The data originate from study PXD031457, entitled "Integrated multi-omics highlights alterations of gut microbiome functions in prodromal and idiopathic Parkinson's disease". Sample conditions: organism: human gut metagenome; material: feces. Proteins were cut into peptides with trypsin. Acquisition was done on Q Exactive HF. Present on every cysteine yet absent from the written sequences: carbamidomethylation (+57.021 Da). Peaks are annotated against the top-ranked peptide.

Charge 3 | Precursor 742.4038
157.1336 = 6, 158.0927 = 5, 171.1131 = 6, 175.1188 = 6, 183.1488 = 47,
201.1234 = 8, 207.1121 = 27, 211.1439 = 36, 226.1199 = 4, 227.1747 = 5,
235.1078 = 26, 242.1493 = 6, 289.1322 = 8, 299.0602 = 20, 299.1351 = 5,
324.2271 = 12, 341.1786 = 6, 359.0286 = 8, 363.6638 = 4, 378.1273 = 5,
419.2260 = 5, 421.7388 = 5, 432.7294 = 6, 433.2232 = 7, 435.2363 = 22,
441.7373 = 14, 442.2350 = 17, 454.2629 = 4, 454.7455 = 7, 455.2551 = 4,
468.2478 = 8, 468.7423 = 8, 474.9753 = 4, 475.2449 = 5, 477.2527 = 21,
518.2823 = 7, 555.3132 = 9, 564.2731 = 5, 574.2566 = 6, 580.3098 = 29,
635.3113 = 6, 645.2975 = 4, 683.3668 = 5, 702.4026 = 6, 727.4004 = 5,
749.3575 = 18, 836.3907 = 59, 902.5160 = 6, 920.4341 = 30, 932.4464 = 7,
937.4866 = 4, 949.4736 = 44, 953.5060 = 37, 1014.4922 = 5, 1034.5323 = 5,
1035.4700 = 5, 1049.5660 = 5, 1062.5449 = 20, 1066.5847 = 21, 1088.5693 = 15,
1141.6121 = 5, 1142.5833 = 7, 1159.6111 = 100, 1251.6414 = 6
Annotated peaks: [(435.2363, "y3"), (564.2731, "y4"), (635.3113, "y5"), (749.3575, "y6"), (836.3907, "y7"), (949.4736, "y8"), (475.2449, "y8 2+"), (1062.5449, "y9"), (1159.6111, "y10"), (580.3098, "y10 2+"), (442.2350, "b4"), (555.3132, "b5"), (683.3668, "b6"), (441.7373, "b8 2+"), (953.5060, "b9"), (477.2527, "b9 2+"), (1066.5847, "b10"), (932.4464, "y8-NH3"), (1141.6121, "y10-H2O"), (1142.5833, "y10-NH3"), (432.7294, "b8-H2O 2+"), (433.2232, "b8-NH3 2+"), (468.2478, "b9-H2O 2+"), (468.7423, "b9-NH3 2+"), (1049.5660, "b10-NH3"), (171.1131, "a2"), (183.1488, "int(LP-CO)"), (201.1234, "int(LS)"), (211.1439, "int(LP)"), (227.1747, "int(LL)"), (242.1493, "int(LQ)"), (289.1322, "int(CK)"), (324.2271, "int(LPL)"), (341.1786, "int(PDK)"), (454.2629, "int(PDKL)")]
Best match: TPDKLQQAALPLLSNAECKK
Match probability: 99%
Mods: only the fixed ones | Elemental formula: C96H165N27O31S | Monoisotopic mass: 2224.1886 Da | Precursor mass error: +0.5 ppm | Backbone bonds with an ion: 13 of 19 | Measured neutral mass: 2224.190 Da | Order taken from the database: T1-K4, Q7-A8, C18-K20